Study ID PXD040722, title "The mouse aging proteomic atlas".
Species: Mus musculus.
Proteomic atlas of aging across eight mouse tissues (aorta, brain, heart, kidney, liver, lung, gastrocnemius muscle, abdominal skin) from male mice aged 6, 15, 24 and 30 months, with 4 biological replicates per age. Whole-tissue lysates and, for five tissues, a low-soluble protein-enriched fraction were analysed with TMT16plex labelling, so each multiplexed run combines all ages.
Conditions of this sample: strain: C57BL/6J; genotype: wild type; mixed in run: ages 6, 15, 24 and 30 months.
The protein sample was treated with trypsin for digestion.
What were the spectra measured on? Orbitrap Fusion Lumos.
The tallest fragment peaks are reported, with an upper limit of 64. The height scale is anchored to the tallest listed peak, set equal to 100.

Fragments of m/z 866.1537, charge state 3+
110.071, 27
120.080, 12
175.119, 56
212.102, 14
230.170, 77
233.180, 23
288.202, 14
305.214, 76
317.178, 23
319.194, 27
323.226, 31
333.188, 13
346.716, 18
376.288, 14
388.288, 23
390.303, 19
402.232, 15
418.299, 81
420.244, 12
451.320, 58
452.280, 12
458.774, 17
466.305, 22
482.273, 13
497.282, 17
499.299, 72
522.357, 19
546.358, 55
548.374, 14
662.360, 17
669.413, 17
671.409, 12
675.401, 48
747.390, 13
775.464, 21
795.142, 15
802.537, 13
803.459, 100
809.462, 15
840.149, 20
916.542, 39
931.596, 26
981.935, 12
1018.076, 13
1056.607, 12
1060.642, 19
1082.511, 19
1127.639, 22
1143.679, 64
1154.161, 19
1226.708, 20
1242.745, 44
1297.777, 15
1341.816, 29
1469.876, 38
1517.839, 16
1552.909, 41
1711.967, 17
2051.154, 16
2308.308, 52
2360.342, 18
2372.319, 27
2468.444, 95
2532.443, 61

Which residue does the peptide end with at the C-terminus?
Arginine, symbol R.

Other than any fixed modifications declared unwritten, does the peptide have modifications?
Yes, it bears a TMTpro tag on the N-terminus, oxidation on M6, oxidation on M11 and a TMTpro tag on K13.

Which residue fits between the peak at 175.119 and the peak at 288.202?
The residue matching the gap of 113.083 is leucine or isoleucine (L/I), residue mass 113.084.

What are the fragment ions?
{"175.119": "y1", "288.202": "y2", "499.299": "y4", "931.596": "y5", "466.305": "y5++", "1060.642": "y6", "418.299": "b1", "546.358": "b2", "675.401": "b3", "803.459": "b4", "916.542": "b5", "482.273": "y4-NH3", "1143.679": "y7-CH4SO", "1242.745": "y8-CH4SO", "1341.816": "y9-CH4SO", "1469.876": "y11-CH4SO", "1056.607": "b7-CH4SO", "1127.639": "b8-CH4SO", "1226.708": "b9-CH4SO", "390.303": "a1", "775.464": "a4", "305.214": "whole tag"}

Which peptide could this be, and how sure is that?
  [TMTpro]-LQEQLM[Oxidation]GAVVM[Oxidation]EK[TMTpro]PNIR, probability 99%

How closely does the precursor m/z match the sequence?
Theoretical m/z 866.1531; mass error +0.7 ppm.

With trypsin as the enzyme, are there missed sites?
No site was missed.

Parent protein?
Vacuolar protein sorting-associated protein 4A (Vps4a, Q8VEJ9), residues 109 to 125.